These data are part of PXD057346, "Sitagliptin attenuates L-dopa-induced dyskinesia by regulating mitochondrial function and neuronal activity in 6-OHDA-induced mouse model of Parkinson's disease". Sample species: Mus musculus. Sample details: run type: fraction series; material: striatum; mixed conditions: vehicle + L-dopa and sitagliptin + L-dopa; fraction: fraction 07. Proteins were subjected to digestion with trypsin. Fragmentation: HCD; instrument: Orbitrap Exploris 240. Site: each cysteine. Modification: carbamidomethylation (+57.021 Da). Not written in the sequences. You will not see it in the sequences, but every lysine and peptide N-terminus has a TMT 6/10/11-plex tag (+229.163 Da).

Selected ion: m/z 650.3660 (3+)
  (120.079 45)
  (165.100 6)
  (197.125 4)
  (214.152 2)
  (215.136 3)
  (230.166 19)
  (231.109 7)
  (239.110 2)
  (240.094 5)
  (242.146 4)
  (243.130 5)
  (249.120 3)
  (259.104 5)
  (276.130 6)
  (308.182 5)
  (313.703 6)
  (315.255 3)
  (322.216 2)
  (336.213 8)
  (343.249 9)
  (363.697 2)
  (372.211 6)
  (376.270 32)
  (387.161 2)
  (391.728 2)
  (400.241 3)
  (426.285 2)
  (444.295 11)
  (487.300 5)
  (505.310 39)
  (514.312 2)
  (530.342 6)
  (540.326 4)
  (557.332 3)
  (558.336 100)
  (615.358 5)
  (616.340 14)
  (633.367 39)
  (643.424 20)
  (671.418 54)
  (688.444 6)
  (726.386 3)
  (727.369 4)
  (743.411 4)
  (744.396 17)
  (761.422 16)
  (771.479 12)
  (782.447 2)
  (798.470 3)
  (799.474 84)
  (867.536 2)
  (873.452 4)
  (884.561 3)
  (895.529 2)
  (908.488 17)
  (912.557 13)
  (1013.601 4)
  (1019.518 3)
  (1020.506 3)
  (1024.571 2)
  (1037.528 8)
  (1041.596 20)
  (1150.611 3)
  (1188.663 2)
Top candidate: LTNIQIEFQQEK (0.99)
PTMs: only the fixed ones
Elemental formula: C82[13C]8H147N19[15N]2O26
Intensity explained: 88%
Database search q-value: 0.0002
Protein: Janus kinase and microtubule-interacting protein 1 (Jakmip1, Q8BVL9)
Organism: Mus musculus
Neutral mass: 1948.076 Da
What each peak is:
  (120.079 45) (F immonium)
  (165.100 6) (unassigned)
  (197.125 4) (unassigned)
  (214.152 2) (internal-IQ-28)
  (215.136 3) (internal-IE-28)
  (230.166 19) (tag ion)
  (231.109 7) (unassigned)
  (239.110 2) (unassigned)
  (240.094 5) (unassigned)
  (242.146 4) (internal-IQ)
  (243.130 5) (internal-IE)
  (249.120 3) (unassigned)
  (259.104 5) (unassigned)
  (276.130 6) (internal-FQ)
  (308.182 5) (y3-18^2+)
  (313.703 6) (unassigned)
  (315.255 3) (a1)
  (322.216 2) (unassigned)
  (336.213 8) (unassigned)
  (343.249 9) (b1)
  (363.697 2) (unassigned)
  (372.211 6) (y4-18^2+)
  (376.270 32) (y1)
  (387.161 2) (unassigned)
  (391.728 2) (unassigned)
  (400.241 3) (unassigned)
  (426.285 2) (b2-18)
  (444.295 11) (b2)
  (487.300 5) (y2-18)
  (505.310 39) (y2)
  (514.312 2) (unassigned)
  (530.342 6) (a3)
  (540.326 4) (b3-18)
  (557.332 3) (unassigned)
  (558.336 100) (b3)
  (615.358 5) (y3-18)
  (616.340 14) (y3-17)
  (633.367 39) (y3)
  (643.424 20) (a4)
  (671.418 54) (b4)
  (688.444 6) (unassigned)
  (726.386 3) (unassigned)
  (727.369 4) (unassigned)
  (743.411 4) (y4-18)
  (744.396 17) (y4-17)
  (761.422 16) (y4)
  (771.479 12) (a5)
  (782.447 2) (b5-17)
  (798.470 3) (unassigned)
  (799.474 84) (b5)
  (867.536 2) (unassigned)
  (873.452 4) (unassigned)
  (884.561 3) (a6)
  (895.529 2) (b6-17)
  (908.488 17) (y5)
  (912.557 13) (b6)
  (1013.601 4) (a7)
  (1019.518 3) (y6-18)
  (1020.506 3) (y6-17)
  (1024.571 2) (b7-17)
  (1037.528 8) (y6)
  (1041.596 20) (b7)
  (1150.611 3) (y7)
  (1188.663 2) (b8)